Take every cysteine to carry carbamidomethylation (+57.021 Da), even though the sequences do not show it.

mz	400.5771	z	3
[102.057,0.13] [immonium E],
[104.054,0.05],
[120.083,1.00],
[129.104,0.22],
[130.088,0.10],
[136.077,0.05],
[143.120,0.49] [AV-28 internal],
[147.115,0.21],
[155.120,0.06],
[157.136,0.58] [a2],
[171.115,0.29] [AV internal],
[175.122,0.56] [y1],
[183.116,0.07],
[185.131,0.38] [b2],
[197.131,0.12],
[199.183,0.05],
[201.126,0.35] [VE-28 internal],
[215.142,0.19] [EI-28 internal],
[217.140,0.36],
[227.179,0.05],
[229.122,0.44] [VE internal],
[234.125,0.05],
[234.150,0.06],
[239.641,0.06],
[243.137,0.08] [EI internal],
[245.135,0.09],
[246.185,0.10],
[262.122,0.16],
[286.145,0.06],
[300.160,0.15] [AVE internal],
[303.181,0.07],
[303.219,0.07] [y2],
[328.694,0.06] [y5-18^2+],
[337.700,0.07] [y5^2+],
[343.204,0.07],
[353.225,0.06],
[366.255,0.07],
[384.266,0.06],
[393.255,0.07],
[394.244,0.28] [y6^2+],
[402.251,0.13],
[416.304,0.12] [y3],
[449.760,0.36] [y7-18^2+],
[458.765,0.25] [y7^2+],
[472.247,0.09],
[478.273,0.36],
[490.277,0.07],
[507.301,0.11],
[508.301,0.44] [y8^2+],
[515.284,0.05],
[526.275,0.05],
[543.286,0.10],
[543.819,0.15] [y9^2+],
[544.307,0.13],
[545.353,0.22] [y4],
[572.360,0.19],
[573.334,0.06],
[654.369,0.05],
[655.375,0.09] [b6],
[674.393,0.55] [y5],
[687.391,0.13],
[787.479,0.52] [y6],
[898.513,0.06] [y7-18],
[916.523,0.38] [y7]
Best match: LAVEIEELKR
How sure: 0.99
Modifications: none
Elemental formula: C53H94N14O17
Mass error: +14.4 ppm
Matched intensity: 60%
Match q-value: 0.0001
Neutral mass: 1198.709 Da
Residues the ladder does not order: none
Probably mixed in: KVDEAFNFVK, 3+, precursor 399.55. Ions: y1 147.12, y2 246.19, b3 343.20, y3 393.26, b4 472.25, y4 507.30, b5 543.29, y5 654.37

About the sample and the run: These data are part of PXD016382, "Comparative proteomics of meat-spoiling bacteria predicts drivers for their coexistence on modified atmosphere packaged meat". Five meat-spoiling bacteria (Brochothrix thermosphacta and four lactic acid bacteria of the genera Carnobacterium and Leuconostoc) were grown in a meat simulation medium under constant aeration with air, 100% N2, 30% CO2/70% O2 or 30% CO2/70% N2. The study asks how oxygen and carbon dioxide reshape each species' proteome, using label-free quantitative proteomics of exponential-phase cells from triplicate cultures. Sample details: material: bacterial cells; medium: meat simulation medium; time: exponential growth phase. Proteins were cut into peptides with trypsin. Fragmentation by HCD; spectra measured on Q Exactive HF-X.